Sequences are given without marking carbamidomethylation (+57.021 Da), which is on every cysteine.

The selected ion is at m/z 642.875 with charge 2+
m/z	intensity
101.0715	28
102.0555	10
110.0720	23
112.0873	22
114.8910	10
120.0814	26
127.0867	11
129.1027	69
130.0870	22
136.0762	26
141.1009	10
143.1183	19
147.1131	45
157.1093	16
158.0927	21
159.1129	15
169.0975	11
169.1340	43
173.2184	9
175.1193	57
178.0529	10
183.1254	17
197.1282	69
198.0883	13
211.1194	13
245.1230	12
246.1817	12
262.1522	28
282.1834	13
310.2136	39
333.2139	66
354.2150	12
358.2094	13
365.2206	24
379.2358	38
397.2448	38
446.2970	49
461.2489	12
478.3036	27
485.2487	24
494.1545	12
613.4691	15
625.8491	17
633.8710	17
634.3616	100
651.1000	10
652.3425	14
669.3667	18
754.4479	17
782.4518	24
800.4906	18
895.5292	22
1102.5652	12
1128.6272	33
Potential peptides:
- RAQELALLQSR (confidence 99%)
Calculated mass: 1283.7310 Da
Matched intensity: 35%
Peak identities: 634.3616 (parent-NH3++), 175.1193 (y(1)), 1128.6272 (y(10)), 262.1522 (y(2)), 101.0715 (Imm-Q), 782.4518 (b(7)), 485.2487 (b(4)), 895.5292 (b(8)), 112.0873 (Imm-R-NH3), 158.0927 (y(1)-NH3), 800.4906 (y(7)), 669.3667 (b(6)), 633.8710 (parent-H2O++), 157.1093 (y(1)-H2O), 652.3425 (b(6)-NH3), 211.1194 (b(2)-NH3), 245.1230 (y(2)-NH3), 102.0555 (Imm-E)

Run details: Organisms in this study: Escherichia coli and Homo sapiens. Experimental condition: strain: HEK-293; material: cells; method: Q Exactive, data-dependent HCD, unlabeled. Protease used: trypsin. The fragments were produced by HCD.